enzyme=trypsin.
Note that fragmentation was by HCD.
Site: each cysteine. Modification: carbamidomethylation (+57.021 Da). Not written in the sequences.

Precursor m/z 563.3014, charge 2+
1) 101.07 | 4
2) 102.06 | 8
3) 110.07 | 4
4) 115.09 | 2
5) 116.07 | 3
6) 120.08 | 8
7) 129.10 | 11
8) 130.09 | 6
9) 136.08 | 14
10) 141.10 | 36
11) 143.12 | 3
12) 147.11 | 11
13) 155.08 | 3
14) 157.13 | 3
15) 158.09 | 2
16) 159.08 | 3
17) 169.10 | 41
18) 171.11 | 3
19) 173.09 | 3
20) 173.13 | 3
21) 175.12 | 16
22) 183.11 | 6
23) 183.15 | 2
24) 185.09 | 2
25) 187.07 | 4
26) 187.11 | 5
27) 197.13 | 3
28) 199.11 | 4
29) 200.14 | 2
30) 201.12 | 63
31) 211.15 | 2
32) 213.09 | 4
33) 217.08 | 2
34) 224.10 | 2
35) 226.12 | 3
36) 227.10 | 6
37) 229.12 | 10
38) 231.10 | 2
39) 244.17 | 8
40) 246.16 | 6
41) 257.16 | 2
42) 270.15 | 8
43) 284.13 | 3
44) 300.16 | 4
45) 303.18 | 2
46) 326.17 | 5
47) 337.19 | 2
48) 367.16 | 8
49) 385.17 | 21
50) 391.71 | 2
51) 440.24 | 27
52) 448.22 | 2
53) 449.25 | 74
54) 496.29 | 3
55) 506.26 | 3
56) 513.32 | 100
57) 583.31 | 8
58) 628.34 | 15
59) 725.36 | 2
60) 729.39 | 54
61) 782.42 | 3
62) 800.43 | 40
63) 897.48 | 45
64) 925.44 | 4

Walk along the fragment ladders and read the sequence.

Converting the precursor at m/z 563.3014 (2+) to neutral mass gives 1124.588 Da.

In the y series, reading runs from the C-terminus and begins at water plus a proton (19.018):
y1 175.12: +156.10 = R
y2 303.18: +128.06 = Q
y4 513.32: +210.14 = a gap that could be L/I + P
y5 628.34: +115.02 = D
y6 729.39: +101.05 = T
y7 800.43: +71.04 = A
y8 897.48: +97.05 = P
Delta mass, final y ion to intact peptide (MH+): 228.12 = a gap that could be D + L/I, or E + V

b series | from N-terminus | start H+ (1.007):
b2 229.12: +228.11 = a gap that could be D + L/I, or E + V, or M + P
b3 326.17: +97.05 = P

Reading, N- to C-terminus: [gap 228.11]PATD[gap 210.14]QR (unresolved stretches are given as masses).

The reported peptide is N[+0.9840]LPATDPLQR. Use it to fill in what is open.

Gap 228.11 -> N[+0.9840]L (228.111)
Gap 210.14 -> PL (210.137)
Whole peptide: calculated 1124.583 Da, measured 1124.588.

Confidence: confident
Matched peaks: 175.12 is y1, 303.18 is y2, 513.32 is y4, 628.34 is y5, 729.39 is y6, 800.43 is y7, 897.48 is y8, 449.25 is y8(2+), 229.12 is b2, 326.17 is b3, 158.09 is y1-NH3, 496.29 is y4-NH3, 782.42 is y7-H2O, 391.71 is y7-H2O(2+), 440.24 is y8-H2O(2+), 201.12 is a2, 141.10 is int PA-CO, 155.08 is int AT-H2O, 169.10 is int PA, 173.09 is int AT, 183.15 is int LP-CO, 185.09 is int DP-CO, 211.15 is int LP, 213.09 is int DP, 217.08 is int TD, 270.15 is int PAT, 385.17 is int PATD, 101.07 is Q immonium